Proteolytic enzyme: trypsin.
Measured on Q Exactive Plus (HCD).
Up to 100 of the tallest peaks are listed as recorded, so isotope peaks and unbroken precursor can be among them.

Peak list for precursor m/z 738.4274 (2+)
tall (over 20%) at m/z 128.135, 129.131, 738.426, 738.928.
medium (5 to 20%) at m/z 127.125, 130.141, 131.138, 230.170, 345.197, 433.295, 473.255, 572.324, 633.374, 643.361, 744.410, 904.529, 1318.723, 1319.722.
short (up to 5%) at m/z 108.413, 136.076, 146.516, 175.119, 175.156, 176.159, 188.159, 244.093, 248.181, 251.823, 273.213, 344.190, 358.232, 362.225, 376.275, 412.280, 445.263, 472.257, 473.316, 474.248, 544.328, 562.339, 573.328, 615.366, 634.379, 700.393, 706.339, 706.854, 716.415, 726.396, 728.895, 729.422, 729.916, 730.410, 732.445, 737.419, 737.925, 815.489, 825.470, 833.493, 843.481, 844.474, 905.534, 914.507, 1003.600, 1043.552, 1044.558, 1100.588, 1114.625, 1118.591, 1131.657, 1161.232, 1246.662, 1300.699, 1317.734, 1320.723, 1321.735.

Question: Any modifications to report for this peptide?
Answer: Yes. The peptide carries the following: a TMT 6/10/11-plex tag on the N-terminus and a TMT 6/10/11-plex tag on K10.

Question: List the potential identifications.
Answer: (tmt)-DQVATVAEGK(tmt) (prob. 0.99)

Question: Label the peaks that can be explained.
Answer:
reporter: 127.125
reporter: 128.135
reporter: 129.131
reporter: 130.141
reporter: 131.138
tag ion: 230.170
b1: 345.197
y1: 376.275
y2: 433.295
a2: 445.263
b2: 473.255
a3: 544.328
y3: 562.339
b3: 572.324
b3 M+1: 573.328
y4-18: 615.366
y4: 633.374
y4 M+1: 634.379
b4: 643.361
a5: 716.415
b5-18: 726.396
parent-18^2: 729.422
y5: 732.445
parent^2: 738.426
parent^2 M+1: 738.928
b5: 744.410
y6-18: 815.489
b6-18: 825.470
y6: 833.493
b6: 843.481
y7: 904.529
y7 M+1: 905.534
b7: 914.507
y8: 1003.600
b8: 1043.552
b8 M+1: 1044.558
b9: 1100.588
y9-17: 1114.625
y9: 1131.657